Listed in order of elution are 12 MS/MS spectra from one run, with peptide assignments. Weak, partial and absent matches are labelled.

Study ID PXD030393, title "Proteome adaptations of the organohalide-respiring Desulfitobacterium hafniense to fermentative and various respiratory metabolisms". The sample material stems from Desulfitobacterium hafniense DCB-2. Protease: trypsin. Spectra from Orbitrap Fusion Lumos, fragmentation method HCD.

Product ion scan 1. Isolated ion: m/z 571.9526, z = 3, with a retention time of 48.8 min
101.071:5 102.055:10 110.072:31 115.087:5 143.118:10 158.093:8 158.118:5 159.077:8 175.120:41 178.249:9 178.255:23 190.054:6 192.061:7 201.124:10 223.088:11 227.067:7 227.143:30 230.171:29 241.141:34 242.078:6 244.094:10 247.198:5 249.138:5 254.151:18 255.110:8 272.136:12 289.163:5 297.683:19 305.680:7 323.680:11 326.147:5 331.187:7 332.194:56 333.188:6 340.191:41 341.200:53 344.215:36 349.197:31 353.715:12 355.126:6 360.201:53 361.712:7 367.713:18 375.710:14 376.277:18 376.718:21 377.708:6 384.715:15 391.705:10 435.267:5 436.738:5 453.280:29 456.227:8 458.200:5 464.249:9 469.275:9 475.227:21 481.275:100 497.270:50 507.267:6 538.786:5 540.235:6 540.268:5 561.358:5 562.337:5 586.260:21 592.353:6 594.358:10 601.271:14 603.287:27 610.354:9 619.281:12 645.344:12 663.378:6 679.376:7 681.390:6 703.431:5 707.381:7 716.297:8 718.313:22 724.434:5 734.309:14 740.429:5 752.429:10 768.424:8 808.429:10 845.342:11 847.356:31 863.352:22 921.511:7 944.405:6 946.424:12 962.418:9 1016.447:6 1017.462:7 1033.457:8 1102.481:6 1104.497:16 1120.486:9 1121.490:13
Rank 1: no peptide assigned

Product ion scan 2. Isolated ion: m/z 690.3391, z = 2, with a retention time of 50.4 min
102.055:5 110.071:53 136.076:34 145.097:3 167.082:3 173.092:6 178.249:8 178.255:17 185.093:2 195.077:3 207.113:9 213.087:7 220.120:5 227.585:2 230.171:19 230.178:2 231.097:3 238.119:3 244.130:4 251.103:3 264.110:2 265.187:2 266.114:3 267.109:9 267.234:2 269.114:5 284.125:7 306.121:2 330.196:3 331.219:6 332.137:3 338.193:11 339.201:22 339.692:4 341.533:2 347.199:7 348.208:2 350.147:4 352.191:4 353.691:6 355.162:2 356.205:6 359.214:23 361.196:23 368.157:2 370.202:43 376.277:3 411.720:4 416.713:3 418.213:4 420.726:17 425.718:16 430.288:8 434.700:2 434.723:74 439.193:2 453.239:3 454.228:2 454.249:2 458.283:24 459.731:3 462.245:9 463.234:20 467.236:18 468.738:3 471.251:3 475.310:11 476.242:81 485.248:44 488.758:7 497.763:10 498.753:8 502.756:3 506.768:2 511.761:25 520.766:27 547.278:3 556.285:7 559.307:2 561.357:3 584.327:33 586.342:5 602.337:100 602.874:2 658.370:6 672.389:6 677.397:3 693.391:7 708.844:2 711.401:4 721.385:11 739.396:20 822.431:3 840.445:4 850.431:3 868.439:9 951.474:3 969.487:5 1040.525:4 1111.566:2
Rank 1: [+229.1629]-EVQH[+15.9949]ETAAYS [weak]
Assignments: 269.114 is y2, 359.214 is b1, 458.283 is b2, 586.342 is b3, 739.396 is b4, 868.439 is b5, 434.723 is b5++, 969.487 is b6, 485.248 is b6++, 1040.525 is b7, 520.766 is b7++, 1111.566 is b8, 556.285 is b8++, 251.103 is y2-H2O, 721.385 is b4-H2O, 850.431 is b5-H2O, 425.718 is b5-H2O++, 951.474 is b6-H2O, 476.242 is b6-H2O++, 511.761 is b7-H2O++, 547.278 is b8-H2O++, 331.219 is a1, 430.288 is a2, 711.401 is a4, 840.445 is a5, 145.097 is int(TA-CO), 173.092 is int(TA), 213.087 is int(ET-H2O), 231.097 is int(ET), 244.130 is int(TAA), 102.055 is imm(E), 110.071 is imm(H), 136.076 is imm(Y), 230.171 is intact tag

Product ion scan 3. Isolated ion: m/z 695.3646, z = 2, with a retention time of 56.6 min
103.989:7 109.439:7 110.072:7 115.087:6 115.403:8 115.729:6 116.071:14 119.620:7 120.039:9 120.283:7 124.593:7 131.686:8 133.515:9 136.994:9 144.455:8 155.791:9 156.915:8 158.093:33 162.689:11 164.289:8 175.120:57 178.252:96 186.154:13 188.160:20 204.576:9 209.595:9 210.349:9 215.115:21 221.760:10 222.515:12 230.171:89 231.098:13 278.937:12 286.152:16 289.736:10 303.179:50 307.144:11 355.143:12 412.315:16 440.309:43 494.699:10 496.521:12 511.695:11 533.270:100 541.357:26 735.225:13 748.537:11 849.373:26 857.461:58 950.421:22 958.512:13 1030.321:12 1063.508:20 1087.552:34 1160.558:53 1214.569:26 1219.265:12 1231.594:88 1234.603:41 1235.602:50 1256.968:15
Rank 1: [+229.1629]-PLTSNDTEAGR [very strong]
Assignments: 175.120 is y1, 303.179 is y3, 533.270 is y5, 849.373 is y8, 950.421 is y9, 1063.508 is y10, 440.309 is b2, 541.357 is b3, 857.461 is b6, 958.512 is b7, 1087.552 is b8, 158.093 is y1-NH3, 215.115 is y2-NH3, 286.152 is y3-NH3, 412.315 is a2, 230.171 is intact tag

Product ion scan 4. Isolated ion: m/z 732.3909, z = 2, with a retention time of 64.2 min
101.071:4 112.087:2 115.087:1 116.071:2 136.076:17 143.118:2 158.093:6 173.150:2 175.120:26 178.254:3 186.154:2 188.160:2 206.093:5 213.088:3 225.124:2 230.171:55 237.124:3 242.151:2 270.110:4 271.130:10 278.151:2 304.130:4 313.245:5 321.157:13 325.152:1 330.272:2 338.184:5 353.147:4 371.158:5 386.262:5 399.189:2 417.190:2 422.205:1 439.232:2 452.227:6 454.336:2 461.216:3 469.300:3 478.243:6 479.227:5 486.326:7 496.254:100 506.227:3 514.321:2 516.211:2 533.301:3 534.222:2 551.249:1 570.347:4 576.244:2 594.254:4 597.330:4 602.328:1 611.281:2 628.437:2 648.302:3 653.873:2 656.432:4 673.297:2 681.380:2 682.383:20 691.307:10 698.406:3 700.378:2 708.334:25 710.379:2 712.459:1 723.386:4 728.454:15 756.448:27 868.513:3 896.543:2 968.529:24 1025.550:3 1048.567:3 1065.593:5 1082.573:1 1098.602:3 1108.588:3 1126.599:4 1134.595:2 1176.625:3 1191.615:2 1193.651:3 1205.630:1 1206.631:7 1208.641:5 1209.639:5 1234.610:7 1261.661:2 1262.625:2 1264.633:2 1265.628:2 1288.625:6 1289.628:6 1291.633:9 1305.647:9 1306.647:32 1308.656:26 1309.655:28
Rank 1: [+229.1629]-GIQK[+100.0160]PDGTYR [strong]
Assignments: 175.120 is y1, 338.184 is y2, 439.232 is y3, 496.254 is y4, 611.281 is y5, 708.334 is y6, 756.448 is b4, 968.529 is b6, 1025.550 is b7, 1126.599 is b8, 158.093 is y1-NH3, 321.157 is y2-NH3, 422.205 is y3-NH3, 478.243 is y4-H2O, 479.227 is y4-NH3, 594.254 is y5-NH3, 691.307 is y6-NH3, 1108.588 is b8-H2O, 728.454 is a4, 1098.602 is a8, 723.386 is precursor-H2O++, 213.088 is int(PD), 242.151 is int(IQ), 270.110 is int(PDG), 371.158 is int(PDGT), 534.222 is int(PDGTY), 101.071 is imm(Q), 112.087 is imm(R-NH3), 136.076 is imm(Y), 230.171 is intact tag

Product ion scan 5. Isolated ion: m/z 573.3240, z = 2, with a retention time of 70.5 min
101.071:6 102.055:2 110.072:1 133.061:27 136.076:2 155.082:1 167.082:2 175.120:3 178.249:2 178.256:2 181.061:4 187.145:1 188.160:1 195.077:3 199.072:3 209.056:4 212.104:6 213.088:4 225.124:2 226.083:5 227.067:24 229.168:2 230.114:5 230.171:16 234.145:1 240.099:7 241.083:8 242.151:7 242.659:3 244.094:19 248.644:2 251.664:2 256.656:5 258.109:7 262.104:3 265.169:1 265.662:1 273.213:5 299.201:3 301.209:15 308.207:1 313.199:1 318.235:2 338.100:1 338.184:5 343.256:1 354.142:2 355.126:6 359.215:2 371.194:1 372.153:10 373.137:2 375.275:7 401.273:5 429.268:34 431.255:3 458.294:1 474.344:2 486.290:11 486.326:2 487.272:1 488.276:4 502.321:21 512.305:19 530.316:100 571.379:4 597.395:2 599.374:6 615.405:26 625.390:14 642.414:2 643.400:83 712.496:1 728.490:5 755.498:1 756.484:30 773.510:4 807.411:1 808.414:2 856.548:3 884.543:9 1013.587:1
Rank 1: [+229.1629]-AQTIIQEN [very strong]
Assignments: 133.061 is y1, 262.104 is y2, 301.209 is b1, 429.268 is b2, 530.316 is b3, 643.400 is b4, 756.484 is b5, 884.543 is b6, 1013.587 is b7, 244.094 is y2-H2O, 372.153 is y3-H2O, 373.137 is y3-NH3, 512.305 is b3-H2O, 625.390 is b4-H2O, 273.213 is a1, 401.273 is a2, 502.321 is a3, 615.405 is a4, 728.490 is a5, 856.548 is a6, 212.104 is int(QT-H2O), 230.114 is int(QT), 240.099 is int(QE-H2O), 242.151 is int(IQ), 258.109 is int(QE), 371.194 is int(IQE), 101.071 is imm(Q), 102.055 is imm(E), 230.171 is intact tag

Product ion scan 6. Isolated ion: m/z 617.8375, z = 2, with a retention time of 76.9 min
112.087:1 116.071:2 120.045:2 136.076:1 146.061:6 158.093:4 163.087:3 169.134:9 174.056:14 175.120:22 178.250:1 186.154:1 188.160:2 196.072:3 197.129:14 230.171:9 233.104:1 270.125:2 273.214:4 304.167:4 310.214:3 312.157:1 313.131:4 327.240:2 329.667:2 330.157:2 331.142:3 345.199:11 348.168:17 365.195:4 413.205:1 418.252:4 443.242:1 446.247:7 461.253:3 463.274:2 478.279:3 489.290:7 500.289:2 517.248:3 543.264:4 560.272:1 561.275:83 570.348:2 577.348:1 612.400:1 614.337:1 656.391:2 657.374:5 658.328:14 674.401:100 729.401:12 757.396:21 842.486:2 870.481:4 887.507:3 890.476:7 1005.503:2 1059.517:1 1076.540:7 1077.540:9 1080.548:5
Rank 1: [+229.1629]-DTDPVIW[+3.9949]R [strong]
Assignments: 175.120 is y1, 365.195 is y2, 478.279 is y3, 577.348 is y4, 674.401 is y5, 890.476 is y7, 345.199 is b1, 446.247 is b2, 561.275 is b3, 658.328 is b4, 757.396 is b5, 870.481 is b6, 158.093 is y1-NH3, 348.168 is y2-NH3, 461.253 is y3-NH3, 657.374 is y5-NH3, 543.264 is b3-H2O, 418.252 is a2, 729.401 is a5, 842.486 is a6, 169.134 is int(PV-CO), 197.129 is int(PV), 304.167 is int(IW[+3.9949]), 310.214 is int(PVI), 312.157 is int(DPV), 413.205 is int(TDPV), 500.289 is int(PVIW[+3.9949]), 112.087 is imm(R-NH3), 230.171 is intact tag

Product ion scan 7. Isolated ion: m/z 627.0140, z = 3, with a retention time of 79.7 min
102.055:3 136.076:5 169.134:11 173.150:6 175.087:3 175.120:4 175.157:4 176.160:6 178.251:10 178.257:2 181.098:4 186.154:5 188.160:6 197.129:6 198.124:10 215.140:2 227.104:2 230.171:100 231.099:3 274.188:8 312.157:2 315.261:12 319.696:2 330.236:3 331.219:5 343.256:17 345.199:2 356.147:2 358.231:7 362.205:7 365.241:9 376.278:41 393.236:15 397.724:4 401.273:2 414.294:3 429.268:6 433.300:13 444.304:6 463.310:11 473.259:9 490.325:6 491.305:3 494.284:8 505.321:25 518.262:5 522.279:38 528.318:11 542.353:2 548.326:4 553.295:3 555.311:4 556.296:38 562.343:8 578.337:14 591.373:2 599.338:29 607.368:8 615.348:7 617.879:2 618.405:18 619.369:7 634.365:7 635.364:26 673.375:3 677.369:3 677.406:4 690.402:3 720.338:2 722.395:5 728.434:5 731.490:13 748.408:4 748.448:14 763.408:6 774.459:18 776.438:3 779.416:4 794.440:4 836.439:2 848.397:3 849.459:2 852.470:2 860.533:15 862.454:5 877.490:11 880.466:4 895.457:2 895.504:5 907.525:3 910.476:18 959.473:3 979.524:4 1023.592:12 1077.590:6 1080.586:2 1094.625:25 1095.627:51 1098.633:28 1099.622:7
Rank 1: [+229.1629]-QAWITETEQEGK[+229.1629] at M+1 [moderate]
Assignments: 376.278 is y1, 433.300 is y2, 562.343 is y3, 690.402 is y4, 358.231 is b1, 429.268 is b2, 615.348 is b3, 728.434 is b4, 673.375 is y4-NH3, 330.236 is a1, 401.273 is a2, 102.055 is imm(E), 230.171 is intact tag

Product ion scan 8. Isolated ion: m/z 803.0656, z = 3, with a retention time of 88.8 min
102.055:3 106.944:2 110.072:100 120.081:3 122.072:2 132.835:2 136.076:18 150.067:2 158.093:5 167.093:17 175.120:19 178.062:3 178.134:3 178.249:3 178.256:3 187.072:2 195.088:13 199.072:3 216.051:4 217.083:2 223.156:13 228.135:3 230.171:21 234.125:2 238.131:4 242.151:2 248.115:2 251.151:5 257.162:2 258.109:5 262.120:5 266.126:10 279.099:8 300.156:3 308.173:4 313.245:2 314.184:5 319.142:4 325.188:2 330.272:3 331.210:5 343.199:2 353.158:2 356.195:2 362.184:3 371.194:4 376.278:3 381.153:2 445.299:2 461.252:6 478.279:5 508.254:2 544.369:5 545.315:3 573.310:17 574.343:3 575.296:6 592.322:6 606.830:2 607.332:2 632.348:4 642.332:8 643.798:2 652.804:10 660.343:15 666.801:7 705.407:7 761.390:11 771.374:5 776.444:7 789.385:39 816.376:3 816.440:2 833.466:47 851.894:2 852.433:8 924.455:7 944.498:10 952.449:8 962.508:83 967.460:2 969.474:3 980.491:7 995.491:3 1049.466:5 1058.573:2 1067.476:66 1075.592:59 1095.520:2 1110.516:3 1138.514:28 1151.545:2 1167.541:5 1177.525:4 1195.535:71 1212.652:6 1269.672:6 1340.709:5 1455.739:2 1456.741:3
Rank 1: [+229.1629]-DK[+100.0160]SEYDAGHIEGALNFGVR [strong]
Assignments: 175.120 is y1, 331.210 is y3, 478.279 is y4, 592.322 is y5, 705.407 is y6, 776.444 is y7, 833.466 is y8, 962.508 is y9, 1075.592 is y10, 1212.652 is y11, 606.830 is y11++, 1269.672 is y12, 1340.709 is y13, 1455.739 is y14, 573.310 is b2, 660.343 is b3, 789.385 is b4, 952.449 is b5, 1067.476 is b6, 1138.514 is b7, 1195.535 is b8, 666.801 is b9++, 816.376 is b12++, 851.894 is b13++, 158.093 is y1-NH3, 257.162 is y2-NH3, 314.184 is y3-NH3, 461.252 is y4-NH3, 575.296 is y5-NH3, 816.440 is y8-NH3, 944.498 is y9-H2O, 1058.573 is y10-NH3, 642.332 is b3-H2O, 771.374 is b4-H2O, 1049.466 is b6-H2O, 1177.525 is b8-H2O, 545.315 is a2, 632.348 is a3, 761.390 is a4, 924.455 is a5, 1110.516 is a7, 1167.541 is a8, 167.093 is int(GH-CO), 187.072 is int(DA), 195.088 is int(GH), 199.072 is int(SE-H2O), 217.083 is int(SE), 223.156 is int(HI-CO), 228.135 is int(LN), 234.125 is int(NF-CO), 242.151 is int(GAL), 251.151 is int(HI), 258.109 is int(EGA), 262.120 is int(NF), 266.126 is int(AGH), 279.099 is int(YD), 300.156 is int(IEG), 308.173 is int(GHI), 319.142 is int(NFG), 356.195 is int(GALN), 371.194 is int(IEGA), 381.153 is int(DAGH), 102.055 is imm(E), 110.072 is imm(H), 120.081 is imm(F), 136.076 is imm(Y), 230.171 is intact tag, 607.332 is y11++ 13C, 1456.741 is y14 13C

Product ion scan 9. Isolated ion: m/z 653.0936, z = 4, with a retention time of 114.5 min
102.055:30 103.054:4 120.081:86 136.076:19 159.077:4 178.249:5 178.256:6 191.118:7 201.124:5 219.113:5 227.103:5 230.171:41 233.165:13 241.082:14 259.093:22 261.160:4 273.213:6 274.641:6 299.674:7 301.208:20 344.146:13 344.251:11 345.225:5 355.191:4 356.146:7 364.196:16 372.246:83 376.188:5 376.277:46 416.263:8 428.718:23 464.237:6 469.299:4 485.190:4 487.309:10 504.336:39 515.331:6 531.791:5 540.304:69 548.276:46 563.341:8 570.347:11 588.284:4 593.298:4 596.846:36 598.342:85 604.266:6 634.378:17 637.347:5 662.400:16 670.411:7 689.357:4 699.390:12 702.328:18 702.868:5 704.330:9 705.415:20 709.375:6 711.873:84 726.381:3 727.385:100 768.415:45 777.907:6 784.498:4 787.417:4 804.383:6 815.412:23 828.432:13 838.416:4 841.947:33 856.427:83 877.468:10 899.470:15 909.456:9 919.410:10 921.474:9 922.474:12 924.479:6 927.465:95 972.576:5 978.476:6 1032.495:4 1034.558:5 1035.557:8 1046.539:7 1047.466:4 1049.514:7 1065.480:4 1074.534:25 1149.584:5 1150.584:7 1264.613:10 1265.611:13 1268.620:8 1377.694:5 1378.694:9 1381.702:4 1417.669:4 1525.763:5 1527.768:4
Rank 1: [+229.1629]-GLYAAPLGIM[+15.9949]N[+0.9840]EEGDGIFVAGIR [weak]
Assignments: 345.225 is y3, 416.263 is y4, 515.331 is y5, 662.400 is y6, 563.341 is b3, 634.378 is b4, 705.415 is b5, 972.576 is b8, 102.055 is imm(E), 120.081 is imm(F), 136.076 is imm(Y), 230.171 is intact tag

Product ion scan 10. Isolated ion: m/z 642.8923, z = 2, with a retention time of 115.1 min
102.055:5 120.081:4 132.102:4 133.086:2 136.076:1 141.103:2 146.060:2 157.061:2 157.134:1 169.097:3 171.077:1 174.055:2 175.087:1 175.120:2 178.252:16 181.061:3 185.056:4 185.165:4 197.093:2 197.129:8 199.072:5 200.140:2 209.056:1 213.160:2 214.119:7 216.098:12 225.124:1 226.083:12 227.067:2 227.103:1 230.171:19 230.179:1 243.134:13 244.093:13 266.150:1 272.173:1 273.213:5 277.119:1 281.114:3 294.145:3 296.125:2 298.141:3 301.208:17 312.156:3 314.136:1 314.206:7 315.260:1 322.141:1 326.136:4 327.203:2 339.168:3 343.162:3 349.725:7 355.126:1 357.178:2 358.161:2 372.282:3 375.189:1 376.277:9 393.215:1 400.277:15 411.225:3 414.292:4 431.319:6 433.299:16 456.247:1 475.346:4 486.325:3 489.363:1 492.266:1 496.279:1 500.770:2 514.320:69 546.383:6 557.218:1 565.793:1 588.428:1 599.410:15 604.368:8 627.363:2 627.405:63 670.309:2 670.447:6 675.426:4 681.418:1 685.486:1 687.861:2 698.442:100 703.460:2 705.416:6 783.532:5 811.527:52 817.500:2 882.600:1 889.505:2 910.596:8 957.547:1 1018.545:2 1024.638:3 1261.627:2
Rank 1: [+229.1629]-AVNIALVNEL [very strong]
Assignments: 132.102 is y1, 375.189 is y3, 301.208 is b1, 400.277 is b2, 514.320 is b3, 627.405 is b4, 698.442 is b5, 811.527 is b6, 910.596 is b7, 1024.638 is b8, 243.134 is y2-H2O, 357.178 is y3-H2O, 358.161 is y3-NH3, 456.247 is y4-H2O, 681.418 is b5-NH3, 273.213 is a1, 372.282 is a2, 486.325 is a3, 599.410 is a4, 670.447 is a5, 783.532 is a6, 882.600 is a7, 185.165 is int(LV-CO), 213.160 is int(LV), 214.119 is int(VN), 216.098 is int(NE-CO), 226.083 is int(NE-H2O), 244.093 is int(NE), 327.203 is int(VNI), 343.162 is int(VNE), 102.055 is imm(E), 230.171 is intact tag

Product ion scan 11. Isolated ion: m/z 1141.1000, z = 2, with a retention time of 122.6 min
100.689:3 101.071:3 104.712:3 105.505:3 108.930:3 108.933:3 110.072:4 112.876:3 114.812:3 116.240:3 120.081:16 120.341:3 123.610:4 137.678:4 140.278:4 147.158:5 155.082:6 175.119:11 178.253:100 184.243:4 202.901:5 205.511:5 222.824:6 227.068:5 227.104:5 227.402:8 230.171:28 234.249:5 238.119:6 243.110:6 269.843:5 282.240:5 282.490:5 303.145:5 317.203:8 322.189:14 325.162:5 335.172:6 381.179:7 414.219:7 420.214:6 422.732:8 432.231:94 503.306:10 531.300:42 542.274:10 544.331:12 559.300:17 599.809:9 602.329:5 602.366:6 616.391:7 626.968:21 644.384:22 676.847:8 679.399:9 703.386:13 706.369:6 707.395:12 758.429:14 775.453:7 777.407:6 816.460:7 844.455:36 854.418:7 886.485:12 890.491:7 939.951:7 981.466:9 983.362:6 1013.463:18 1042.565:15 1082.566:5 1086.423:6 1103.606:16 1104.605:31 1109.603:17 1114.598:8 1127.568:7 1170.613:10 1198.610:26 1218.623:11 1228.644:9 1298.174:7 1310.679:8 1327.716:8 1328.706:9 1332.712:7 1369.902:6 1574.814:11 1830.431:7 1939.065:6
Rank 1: [+229.1629]-SDVINQIN[+0.9840]NVLAFP[+15.9949]GMFR [weak]; else [+229.1629]-SDVINQIN[+0.9840]NVLAFPGM[+15.9949]FR [very weak]
The doubt is over which residue is modified.
Assignments (top candidate): 175.119 is y1, 322.189 is y2, 317.203 is b1, 432.231 is b2, 531.300 is b3, 644.384 is b4, 758.429 is b5, 886.485 is b6, 1114.598 is b8, 1228.644 is b9, 1327.716 is b10, 414.219 is b2-H2O, 1310.679 is b10-NH3, 503.306 is a3, 616.391 is a4, 101.071 is imm(Q), 120.081 is imm(F), 230.171 is intact tag

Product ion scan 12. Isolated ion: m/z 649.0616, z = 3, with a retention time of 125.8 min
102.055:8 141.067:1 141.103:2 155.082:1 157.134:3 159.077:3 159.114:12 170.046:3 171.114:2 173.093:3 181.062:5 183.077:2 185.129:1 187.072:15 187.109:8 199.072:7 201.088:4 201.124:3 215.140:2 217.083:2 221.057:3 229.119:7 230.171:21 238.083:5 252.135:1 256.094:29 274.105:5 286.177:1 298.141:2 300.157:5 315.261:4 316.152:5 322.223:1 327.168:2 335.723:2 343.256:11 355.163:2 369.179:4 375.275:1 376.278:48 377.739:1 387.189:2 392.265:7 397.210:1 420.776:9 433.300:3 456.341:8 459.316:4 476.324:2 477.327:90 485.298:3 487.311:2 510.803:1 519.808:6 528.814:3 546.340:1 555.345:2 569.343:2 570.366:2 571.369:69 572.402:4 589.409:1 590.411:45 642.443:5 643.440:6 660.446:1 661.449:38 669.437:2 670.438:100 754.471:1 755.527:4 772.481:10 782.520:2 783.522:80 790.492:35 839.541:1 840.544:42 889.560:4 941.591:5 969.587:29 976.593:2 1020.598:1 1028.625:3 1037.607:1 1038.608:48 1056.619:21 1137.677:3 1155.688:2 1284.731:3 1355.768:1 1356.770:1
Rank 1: [+229.1629]-IIDVLGESVEALTK[+229.1629] [very strong]
Assignments: 376.278 is y1, 477.327 is y2, 590.411 is y3, 661.449 is y4, 790.492 is y5, 889.560 is y6, 976.593 is y7, 343.256 is b1, 456.341 is b2, 571.369 is b3, 670.438 is b4, 783.522 is b5, 840.544 is b6, 969.587 is b7, 1056.619 is b8, 1155.688 is b9, 1284.731 is b10, 1355.768 is b11, 459.316 is y2-H2O, 572.402 is y3-H2O, 643.440 is y4-H2O, 322.223 is y4-H2O++, 772.481 is y5-H2O, 1038.608 is b8-H2O, 1137.677 is b9-H2O, 315.261 is a1, 642.443 is a4, 755.527 is a5, 941.591 is a7, 1028.625 is a8, 157.134 is int(AL-CO), 159.077 is int(GE-CO), 159.114 is int(SV-CO), 171.114 is int(LG), 173.093 is int(EA-CO), 183.077 is int(EA-H2O), 185.129 is int(AL), 187.072 is int(GE), 187.109 is int(SV), 199.072 is int(ES-H2O), 201.088 is int(EA), 201.124 is int(ID-CO), 215.140 is int(LT), 217.083 is int(ES), 229.119 is int(ID), 256.094 is int(GES-H2O), 274.105 is int(GES), 286.177 is int(ALT), 298.141 is int(ESV-H2O), 300.157 is int(LGE), 316.152 is int(ESV), 387.189 is int(LGES), 102.055 is imm(E), 230.171 is intact tag, 1356.770 is b11 13C